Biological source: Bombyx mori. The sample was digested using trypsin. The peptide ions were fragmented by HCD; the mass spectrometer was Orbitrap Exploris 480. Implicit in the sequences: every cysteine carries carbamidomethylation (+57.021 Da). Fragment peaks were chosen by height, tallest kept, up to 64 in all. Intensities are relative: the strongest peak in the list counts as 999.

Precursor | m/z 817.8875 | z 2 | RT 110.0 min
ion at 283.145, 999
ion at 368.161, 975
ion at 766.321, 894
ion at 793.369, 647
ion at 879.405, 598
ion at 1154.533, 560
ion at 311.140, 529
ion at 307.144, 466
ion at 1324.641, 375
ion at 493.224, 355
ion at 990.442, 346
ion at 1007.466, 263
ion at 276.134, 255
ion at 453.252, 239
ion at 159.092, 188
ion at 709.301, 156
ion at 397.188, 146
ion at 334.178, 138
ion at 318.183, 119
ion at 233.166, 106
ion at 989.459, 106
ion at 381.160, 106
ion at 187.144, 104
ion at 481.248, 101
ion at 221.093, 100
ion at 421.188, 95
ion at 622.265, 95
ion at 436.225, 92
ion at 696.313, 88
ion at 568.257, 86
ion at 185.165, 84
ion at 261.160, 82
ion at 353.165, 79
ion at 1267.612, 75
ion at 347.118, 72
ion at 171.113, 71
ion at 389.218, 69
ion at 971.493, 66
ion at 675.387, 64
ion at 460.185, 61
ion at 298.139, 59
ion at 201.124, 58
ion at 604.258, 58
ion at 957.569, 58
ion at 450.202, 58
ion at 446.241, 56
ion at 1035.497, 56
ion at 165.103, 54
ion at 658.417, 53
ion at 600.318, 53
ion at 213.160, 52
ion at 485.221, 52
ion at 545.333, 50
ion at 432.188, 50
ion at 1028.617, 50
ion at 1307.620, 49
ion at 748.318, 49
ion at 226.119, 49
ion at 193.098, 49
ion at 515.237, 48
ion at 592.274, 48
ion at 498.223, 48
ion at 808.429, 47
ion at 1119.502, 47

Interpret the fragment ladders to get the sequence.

The precursor has m/z 817.8875 and charge 2+, which gives a neutral mass of 1633.760 Da.

y series, reading in from the C-terminus, initial value water plus a proton (19.018):
y2 307.144: +288.126 = perhaps C(+57.02) + K (order unknown)
y3 493.224: +186.080 = W
y4 622.265: +129.041 = E
y5 709.301: +87.036 = S
y6 766.321: +57.020 = G
y7 879.405: +113.084 = L/I
y8 1007.466: +128.061 = Q
y9 1154.533: +147.067 = F
y10 1267.612: +113.079 = L/I
y11 1324.641: +57.029 = G
From the last y ion to the intact peptide (MH+): 310.13 = perhaps F + Y (order unknown)

b ions, from the N-terminus, starting at a proton (1.007):
b2 311.140: +310.133 = perhaps F + Y (order unknown)
b3 368.161: +57.021 = G
b4 481.248: +113.087 = L/I

Result: [gap 310.133]GLFQLGSEW[gap 288.126], incomplete where a mass is shown. Mass does not tell L from I, so L stands for either.

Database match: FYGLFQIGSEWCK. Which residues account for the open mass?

310.133 = FY (calculated 310.132)
288.126 = C[Carbamidomethyl]K (calculated 288.126)
The whole peptide comes to 1633.760 Da, against 1633.760 measured.

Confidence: 99%
Fragment ions:
* 159.09 = imm(W)
* 171.11 = internal-GL
* 193.10 = internal-YG-CO
* 221.09 = internal-YG
* 233.17 = internal-LF-CO
* 261.16 = internal-LF
* 276.13 = internal-FQ
* 283.15 = a_2
* 307.14 = y_2
* 311.14 = b_2
* 318.18 = internal-GLF
* 334.18 = internal-YGL
* 347.12 = internal-WC
* 368.16 = b_3
* 389.22 = internal-LFQ
* 446.24 = internal-GLFQ
* 453.25 = a_4
* 460.19 = internal-GSEW
* 481.25 = b_4
* 493.22 = y_3
* 604.26 = y_4-H2O
* 622.27 = y_4
* 709.30 = y_5
* 766.32 = y_6
* 879.41 = y_7
* 989.46 = y_8-H2O
* 990.44 = y_8-NH3
* 1007.47 = y_8
* 1154.53 = y_9
* 1267.61 = y_10
* 1307.62 = y_11-NH3
* 1324.64 = y_11
Probably co-isolated: VLDSLFPCVQGGTTAIPGAFGCGK, charge 3, m/z 818.07; its peaks: b_2 213.16, y_4 421.19, y_5 568.26, y_7 696.31, y_8 793.37